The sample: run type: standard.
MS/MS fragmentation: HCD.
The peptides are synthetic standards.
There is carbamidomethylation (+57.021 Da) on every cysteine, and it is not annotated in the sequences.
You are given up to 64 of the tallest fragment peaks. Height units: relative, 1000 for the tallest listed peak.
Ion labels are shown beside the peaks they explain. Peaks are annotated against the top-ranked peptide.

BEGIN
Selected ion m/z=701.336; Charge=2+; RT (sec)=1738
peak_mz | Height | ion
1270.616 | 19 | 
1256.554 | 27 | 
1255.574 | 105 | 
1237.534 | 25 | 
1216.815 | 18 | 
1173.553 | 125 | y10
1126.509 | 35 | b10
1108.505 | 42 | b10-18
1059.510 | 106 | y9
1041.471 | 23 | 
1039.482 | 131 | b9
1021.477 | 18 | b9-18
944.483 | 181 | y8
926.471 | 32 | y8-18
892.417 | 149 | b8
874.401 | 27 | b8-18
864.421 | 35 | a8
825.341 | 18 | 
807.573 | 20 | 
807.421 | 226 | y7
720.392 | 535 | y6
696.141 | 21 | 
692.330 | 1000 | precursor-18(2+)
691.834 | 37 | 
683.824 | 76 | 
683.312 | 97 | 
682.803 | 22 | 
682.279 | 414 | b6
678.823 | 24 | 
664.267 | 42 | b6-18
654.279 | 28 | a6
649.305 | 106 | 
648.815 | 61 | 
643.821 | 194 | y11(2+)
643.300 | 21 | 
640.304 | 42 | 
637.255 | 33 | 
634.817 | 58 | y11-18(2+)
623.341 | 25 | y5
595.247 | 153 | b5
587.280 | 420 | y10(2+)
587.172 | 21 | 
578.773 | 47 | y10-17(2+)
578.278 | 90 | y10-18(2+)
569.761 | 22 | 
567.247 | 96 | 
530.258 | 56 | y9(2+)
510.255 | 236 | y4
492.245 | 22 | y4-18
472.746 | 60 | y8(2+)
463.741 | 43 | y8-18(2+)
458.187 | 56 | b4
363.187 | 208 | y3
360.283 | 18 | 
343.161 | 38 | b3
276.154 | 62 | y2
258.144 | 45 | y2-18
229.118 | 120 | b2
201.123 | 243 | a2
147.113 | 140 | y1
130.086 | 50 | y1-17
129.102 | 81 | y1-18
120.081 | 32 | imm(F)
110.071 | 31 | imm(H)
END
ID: DINDHSPIFSEK (firm)
Chemical formula: C61H92N16O22
Matched intensity: 86%
Order not shown by the fragments: none